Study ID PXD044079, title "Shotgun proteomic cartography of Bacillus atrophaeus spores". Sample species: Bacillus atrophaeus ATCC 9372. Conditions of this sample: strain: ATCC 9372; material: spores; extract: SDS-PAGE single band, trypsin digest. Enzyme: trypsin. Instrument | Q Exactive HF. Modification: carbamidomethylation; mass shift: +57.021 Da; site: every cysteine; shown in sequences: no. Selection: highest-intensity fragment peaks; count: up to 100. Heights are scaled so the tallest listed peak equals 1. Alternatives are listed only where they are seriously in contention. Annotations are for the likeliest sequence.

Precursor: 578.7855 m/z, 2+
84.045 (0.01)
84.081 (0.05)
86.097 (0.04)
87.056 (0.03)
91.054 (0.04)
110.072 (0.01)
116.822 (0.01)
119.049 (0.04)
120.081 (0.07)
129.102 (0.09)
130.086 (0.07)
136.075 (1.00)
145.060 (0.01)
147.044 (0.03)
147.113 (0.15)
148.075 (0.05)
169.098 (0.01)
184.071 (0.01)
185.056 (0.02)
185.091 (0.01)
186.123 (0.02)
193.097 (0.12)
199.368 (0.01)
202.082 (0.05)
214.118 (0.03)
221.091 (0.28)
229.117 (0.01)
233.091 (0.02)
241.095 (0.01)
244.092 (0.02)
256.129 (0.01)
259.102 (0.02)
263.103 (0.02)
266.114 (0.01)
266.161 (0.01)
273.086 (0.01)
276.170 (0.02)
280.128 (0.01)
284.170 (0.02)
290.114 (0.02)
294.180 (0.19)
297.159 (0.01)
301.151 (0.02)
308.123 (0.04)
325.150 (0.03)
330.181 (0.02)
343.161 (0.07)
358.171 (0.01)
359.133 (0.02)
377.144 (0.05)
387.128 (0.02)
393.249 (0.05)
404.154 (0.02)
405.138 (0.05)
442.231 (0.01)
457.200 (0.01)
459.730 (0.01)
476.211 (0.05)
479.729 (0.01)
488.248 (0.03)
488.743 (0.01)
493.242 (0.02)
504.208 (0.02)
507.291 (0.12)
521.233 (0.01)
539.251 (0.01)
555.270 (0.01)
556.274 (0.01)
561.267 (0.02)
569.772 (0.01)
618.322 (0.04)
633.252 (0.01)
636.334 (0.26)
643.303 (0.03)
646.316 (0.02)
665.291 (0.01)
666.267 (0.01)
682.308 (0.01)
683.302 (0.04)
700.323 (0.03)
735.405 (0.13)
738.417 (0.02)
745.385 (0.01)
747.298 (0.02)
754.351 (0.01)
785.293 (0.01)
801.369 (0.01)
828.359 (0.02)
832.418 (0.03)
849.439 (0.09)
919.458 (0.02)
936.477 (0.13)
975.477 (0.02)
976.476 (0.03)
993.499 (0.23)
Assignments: {"y(1) +K": 147.113, "y(2) +F": 294.180, "y(3) +V": 393.249, "y(4) +N": 507.291, "y(5) +E": 636.334, "y(6) +V": 735.405, "y(7) +N": 849.439, "y(8) +S": 936.477, "y(9) +G": 993.499, "b(2) +YG": 221.091, "b(3) +S": 308.123, "b(5) +NV": 521.233, "y(1)-H2O": 129.102, "y(1)-NH3": 130.086, "y(2)-H2O": 276.170, "y(5)-H2O": 618.322, "y(7)-NH3": 832.418, "y(8)-NH3": 919.458, "y(9)-NH3": 976.476, "y(9)-H2O++": 488.248, "y(9)-NH3++": 488.743, "b(3)-H2O": 290.114, "b(4)-H2O": 404.154, "b(4)-NH3": 405.138, "b(5)-NH3": 504.208, "b(6)-NH3": 633.252, "b(7)-NH3": 747.298, "a(2)": 193.097, "a(3)": 280.128, "a(5)": 493.242, "internal-GS": 145.060, "internal-SN-H2O": 184.071, "internal-NV-CO": 186.123, "internal-SN": 202.082, "internal-NV": 214.118, "internal-VE": 229.117, "internal-GSN-H2O": 241.095, "internal-EN": 244.092, "internal-GSN": 259.102, "internal-SNV": 301.151, "internal-NVE-H2O": 325.150, "internal-NVE": 343.161, "internal-GSNV": 358.171, "internal-VENV": 442.231, "internal-NVEN": 457.200, "immonium E-H2O": 84.045, "immonium K-NH3": 84.081, "immonium N": 87.056, "immonium F": 120.081, "immonium Y": 136.075}
Sequence: YGSNVENVFK (almost certain)
Elemental formula: C52H77N13O17
Calculated mass: 1155.5560 Da
Taxon: Bacillus atrophaeus
Measured neutral mass: 1155.556 Da
Residues the ladder does not order: none